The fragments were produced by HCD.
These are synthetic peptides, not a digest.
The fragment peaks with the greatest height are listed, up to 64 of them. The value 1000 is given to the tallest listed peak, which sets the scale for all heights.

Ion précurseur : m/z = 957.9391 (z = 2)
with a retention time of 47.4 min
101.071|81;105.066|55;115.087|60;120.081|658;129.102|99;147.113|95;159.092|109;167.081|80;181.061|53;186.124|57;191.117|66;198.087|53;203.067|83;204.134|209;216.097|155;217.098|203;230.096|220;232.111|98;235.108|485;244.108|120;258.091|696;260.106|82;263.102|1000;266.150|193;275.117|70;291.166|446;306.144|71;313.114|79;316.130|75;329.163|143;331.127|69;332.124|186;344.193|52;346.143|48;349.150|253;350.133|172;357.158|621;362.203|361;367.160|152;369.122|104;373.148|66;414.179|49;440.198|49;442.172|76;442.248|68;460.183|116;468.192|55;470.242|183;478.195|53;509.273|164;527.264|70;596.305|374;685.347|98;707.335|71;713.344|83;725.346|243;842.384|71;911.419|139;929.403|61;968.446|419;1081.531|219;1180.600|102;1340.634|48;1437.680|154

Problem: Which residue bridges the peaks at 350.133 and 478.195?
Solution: The peaks are 128.062 apart, matching glutamine (Q) with residue mass 128.059.

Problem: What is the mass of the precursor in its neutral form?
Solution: Applying (m/z − 1.00728) × 2 yields 1913.864 Da.

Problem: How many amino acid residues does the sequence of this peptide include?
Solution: Residue count: 17.

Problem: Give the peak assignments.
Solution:
147.113: y1 +K
204.134: y2 +G
291.166: y3 +S
362.203: y4 +A
509.273: y5 +F
596.305: y6 +S
725.346: y7 +E
911.419: y8 +W
968.446: y9 +G
1081.531: y10 +L
1180.600: y11 +V
1340.634: y12 +C(cam)
1437.680: y13 +P
263.102: b2 +FD
350.133: b3 +S
478.195: b4 +Q
129.102: y1-H2O
186.124: y2-H2O
344.193: y4-H2O
707.335: y7-H2O
332.124: b3-H2O
460.183: b4-H2O
235.108: a2
198.087: internal SQ-H2O
203.067: internal DS
216.097: internal SQ
230.096: internal PC(cam)-CO
232.111: internal C(cam)V-CO
244.108: internal GW
258.091: internal PC(cam)
260.106: internal C(cam)V
306.144: internal SFA
313.114: internal DSQ-H2O
316.130: internal WE
331.127: internal DSQ
357.158: internal PC(cam)V
373.148: internal GWE
470.242: internal PC(cam)VL
527.264: internal PC(cam)VLG
713.344: internal PC(cam)VLGW
101.071: immonium Q
120.081: immonium F
159.092: immonium W

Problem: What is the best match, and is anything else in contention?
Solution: FDSQPC(cam)VLGWESFASGK (99%)

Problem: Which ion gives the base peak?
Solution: The peak at m/z 263.102 is assigned to b2, which represents the first 2 residues (FD), charge 1+.

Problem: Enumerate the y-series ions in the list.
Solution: y1, y2, y3, y4, y5, y6, y7, y8, y9, y10, y11, y12 and y13.

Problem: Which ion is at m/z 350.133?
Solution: Identity of m/z 350.133: b3 - the first 3 residues (FDS), charge 1+.

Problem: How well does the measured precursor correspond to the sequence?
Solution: Calc. m/z 957.9382, error +1.0 ppm.